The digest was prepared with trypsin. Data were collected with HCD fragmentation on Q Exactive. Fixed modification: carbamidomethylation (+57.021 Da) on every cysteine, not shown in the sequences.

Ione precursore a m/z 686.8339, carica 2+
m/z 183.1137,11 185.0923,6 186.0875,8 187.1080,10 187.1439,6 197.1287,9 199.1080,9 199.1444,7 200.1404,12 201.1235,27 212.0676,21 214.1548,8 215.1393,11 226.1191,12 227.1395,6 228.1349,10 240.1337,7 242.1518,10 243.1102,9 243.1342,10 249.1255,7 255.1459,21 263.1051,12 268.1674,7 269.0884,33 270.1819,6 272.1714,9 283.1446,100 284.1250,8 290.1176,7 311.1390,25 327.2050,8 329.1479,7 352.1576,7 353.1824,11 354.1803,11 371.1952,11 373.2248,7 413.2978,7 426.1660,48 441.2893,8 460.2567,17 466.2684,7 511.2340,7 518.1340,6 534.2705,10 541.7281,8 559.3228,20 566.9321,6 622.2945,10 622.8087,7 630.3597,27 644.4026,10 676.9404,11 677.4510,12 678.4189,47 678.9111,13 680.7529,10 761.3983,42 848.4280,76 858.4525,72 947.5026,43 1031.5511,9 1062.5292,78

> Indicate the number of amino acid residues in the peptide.
Residues: 12.

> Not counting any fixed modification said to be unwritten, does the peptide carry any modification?
No.

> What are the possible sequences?
1. YFDVSMAVSTPR: high, 99%

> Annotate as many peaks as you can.
272.17 y2
373.22 y3
460.26 y4
559.32 y5
630.36 y6
761.40 y7
848.43 y8
947.50 y9
1062.53 y10
311.14 b2
426.17 b3
255.15 y2-17
283.14 a2
187.11 VS internal
199.11 TP internal
263.11 FD internal
290.12 SMA internal

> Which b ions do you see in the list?
b2 and b3.

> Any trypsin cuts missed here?
Zero.

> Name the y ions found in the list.
y2, y3, y4, y5, y6, y7, y8, y9 and y10.